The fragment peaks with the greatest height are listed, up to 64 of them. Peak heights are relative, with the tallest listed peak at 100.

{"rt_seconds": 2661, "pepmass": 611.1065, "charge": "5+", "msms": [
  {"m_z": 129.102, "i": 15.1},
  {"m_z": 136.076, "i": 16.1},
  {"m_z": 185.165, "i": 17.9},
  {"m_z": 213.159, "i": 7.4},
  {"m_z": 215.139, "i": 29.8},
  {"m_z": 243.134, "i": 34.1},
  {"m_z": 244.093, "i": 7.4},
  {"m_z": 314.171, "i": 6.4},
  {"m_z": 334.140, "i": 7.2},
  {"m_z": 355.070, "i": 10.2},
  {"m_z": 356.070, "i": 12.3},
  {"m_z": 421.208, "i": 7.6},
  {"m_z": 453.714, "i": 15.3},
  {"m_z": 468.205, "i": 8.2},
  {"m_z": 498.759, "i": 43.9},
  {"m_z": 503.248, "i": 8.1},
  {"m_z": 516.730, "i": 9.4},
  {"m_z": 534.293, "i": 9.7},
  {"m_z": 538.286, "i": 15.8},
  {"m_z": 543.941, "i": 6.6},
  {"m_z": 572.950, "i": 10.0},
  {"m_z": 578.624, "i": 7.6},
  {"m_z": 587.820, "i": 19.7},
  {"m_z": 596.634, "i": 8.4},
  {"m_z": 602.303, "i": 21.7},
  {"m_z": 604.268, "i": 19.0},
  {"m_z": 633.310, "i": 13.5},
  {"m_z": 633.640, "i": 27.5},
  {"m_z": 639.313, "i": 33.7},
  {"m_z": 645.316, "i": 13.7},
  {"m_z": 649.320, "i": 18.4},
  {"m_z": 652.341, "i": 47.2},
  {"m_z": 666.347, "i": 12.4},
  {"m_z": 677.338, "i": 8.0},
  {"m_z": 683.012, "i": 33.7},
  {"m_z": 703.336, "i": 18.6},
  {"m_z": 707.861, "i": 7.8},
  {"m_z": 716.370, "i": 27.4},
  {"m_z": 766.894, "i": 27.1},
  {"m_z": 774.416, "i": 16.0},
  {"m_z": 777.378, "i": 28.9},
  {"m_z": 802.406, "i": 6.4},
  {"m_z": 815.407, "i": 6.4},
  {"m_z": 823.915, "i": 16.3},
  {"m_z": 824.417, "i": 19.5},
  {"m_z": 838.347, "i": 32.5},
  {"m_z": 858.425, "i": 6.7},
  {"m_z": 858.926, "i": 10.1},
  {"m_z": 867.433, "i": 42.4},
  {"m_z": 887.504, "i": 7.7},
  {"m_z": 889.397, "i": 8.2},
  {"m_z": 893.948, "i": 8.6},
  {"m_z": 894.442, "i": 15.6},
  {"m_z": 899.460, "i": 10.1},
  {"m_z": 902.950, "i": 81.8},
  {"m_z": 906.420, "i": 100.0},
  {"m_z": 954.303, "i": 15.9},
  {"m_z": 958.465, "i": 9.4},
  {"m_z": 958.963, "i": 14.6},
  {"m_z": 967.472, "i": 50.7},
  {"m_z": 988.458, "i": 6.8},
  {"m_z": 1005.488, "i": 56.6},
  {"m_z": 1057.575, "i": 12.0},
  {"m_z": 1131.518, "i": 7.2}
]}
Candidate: KYELDQEVIEASNTQEVTYRHQATAK 99%
PTMs: none; Chemical formula: C131H207N37O47; Theoretical neutral mass: 3050.4945 Da; Error: +0.5 ppm; Explained intensity: 72%; Bonds covered: 15 of 25
Marked peaks: y9²⁺ (538.286); y10²⁺ +V (587.820); y11²⁺ +E (652.341); y12²⁺ +Q (716.370); y13²⁺ +T (766.894); y14²⁺ +N (823.915); y15²⁺ +S (867.433); y15³⁺ (578.624); y16²⁺ +A (902.950); y16³⁺ (602.303); y17²⁺ +E (967.472); y17³⁺ (645.316); y18³⁺ +I (683.012); b3 +KYE (421.208); b4 +L (534.293); b5 +D (649.320); b6 +Q (777.378); b7 +E (906.420); b7²⁺ (453.714); b8 +V (1005.488); b8²⁺ (503.248); y1-H2O (129.102); y12-NH3²⁺ (707.861); y14-NH3²⁺ (815.407); y15-H2O²⁺ (858.425); y15-NH3²⁺ (858.926); y16-H2O²⁺ (893.948); y16-NH3²⁺ (894.442); y17-H2O²⁺ (958.465); y17-NH3²⁺ (958.963); b7-NH3 (889.397); b8-NH3 (988.458); internal VI-CO (185.165); internal VI (213.159); internal EL-CO (215.139); internal EL (243.134); internal DQ (244.093); internal IEA (314.171); imm. Y (136.076); y14²⁺ isotope (824.417)

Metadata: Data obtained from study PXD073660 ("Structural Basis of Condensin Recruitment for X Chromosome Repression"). The sample was sourced from Caenorhabditis elegans. Recorded for this sample: treatment: BS3 cross-linking; dose: 0.5 mM BS3; extract: in-gel trypsin digest of cross-linked bands. The enzyme used for digestion was trypsin. The spectra were recorded on Orbitrap Ascend.